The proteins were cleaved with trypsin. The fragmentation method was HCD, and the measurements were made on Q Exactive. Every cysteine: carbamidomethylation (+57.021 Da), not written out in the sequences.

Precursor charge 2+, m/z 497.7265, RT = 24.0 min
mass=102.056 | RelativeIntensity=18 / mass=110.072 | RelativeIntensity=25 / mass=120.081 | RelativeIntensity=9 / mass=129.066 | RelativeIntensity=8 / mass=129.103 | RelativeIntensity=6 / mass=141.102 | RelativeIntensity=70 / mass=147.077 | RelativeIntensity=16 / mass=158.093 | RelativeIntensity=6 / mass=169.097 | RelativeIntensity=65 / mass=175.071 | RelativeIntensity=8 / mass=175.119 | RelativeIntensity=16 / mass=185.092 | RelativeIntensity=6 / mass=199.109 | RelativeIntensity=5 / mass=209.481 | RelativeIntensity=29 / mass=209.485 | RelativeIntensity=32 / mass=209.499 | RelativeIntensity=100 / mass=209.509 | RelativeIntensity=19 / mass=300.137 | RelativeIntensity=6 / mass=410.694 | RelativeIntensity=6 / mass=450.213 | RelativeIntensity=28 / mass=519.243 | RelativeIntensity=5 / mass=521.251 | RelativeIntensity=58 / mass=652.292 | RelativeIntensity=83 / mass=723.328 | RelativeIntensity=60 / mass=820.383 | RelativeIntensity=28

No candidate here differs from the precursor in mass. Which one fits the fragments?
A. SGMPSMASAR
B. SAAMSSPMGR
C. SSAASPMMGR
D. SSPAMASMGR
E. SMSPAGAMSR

Final answer: D, SSPAMASMGR.

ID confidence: 0.99
Marked peaks: {"int PA-28": 141.10, "a2": 147.08, "y1-17": 158.09, "int PA": 169.10, "b2": 175.07, "y1": 175.12, "int SP": 185.09, "int PAM": 300.14, "y8^2": 410.69, "y4": 450.21, "y5": 521.25, "y6": 652.29, "y7": 723.33, "y8": 820.38}